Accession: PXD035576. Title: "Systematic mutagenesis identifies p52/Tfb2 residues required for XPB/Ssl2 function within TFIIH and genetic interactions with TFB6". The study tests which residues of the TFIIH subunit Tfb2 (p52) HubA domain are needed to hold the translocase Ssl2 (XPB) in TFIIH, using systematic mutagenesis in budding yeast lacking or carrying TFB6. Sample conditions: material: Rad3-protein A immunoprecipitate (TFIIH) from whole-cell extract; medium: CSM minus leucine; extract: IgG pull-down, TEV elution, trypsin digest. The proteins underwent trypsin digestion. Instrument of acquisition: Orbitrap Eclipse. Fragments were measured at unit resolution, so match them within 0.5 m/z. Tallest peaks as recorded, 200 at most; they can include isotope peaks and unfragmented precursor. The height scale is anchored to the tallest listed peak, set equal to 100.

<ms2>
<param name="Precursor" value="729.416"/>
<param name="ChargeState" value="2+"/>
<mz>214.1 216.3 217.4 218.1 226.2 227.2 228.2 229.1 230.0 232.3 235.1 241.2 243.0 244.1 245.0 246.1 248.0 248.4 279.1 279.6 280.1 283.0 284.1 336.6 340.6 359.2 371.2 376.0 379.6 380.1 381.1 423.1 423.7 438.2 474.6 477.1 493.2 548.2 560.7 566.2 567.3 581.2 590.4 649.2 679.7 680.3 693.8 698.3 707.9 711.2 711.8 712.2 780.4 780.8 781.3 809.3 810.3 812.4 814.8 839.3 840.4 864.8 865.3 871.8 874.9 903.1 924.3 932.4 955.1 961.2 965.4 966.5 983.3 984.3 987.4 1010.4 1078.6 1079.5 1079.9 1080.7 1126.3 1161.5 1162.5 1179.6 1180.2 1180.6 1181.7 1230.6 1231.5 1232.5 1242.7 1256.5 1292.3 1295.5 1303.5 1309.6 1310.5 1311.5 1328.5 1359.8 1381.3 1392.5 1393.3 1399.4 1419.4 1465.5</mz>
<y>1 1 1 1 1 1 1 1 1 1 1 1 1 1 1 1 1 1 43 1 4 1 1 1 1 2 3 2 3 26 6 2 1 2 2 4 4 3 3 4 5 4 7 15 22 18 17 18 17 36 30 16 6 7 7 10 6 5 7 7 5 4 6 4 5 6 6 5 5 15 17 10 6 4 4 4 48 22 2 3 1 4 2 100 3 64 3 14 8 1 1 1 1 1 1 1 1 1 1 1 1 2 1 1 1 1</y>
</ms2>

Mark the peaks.
279.1  y(2)
380.1  y(3)
381.1  y(3) M+1
438.2  b(4)
493.2  y(4)
567.3  b(5)
649.2  y(6)
809.3  b(7)
810.3  b(7) M+1
965.4  b(9)
966.5  b(9) M+1
1078.6  b(10)
1079.5  b(10) M+1
1161.5  b(11)-H2O
1179.6  b(11)
1230.6  y(11)
1231.5  y(11) M+1

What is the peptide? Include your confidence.
KVPLEEIGVITPY
Probability: 99%

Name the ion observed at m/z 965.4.
The signal at m/z 965.4 corresponds to b(9), namely the first 9 residues (KVPLEEIGV), charge 1+.

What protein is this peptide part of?
Putative ATP-dependent RNA helicase ECM32 (ECM32, P32644), residues 967 to 979.

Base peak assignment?
That's b(11) at m/z 1179.6, in other words the first 11 residues (KVPLEEIGVIT), charge 1+.

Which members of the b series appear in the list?
b4, b5, b7, b9, b10 and b11.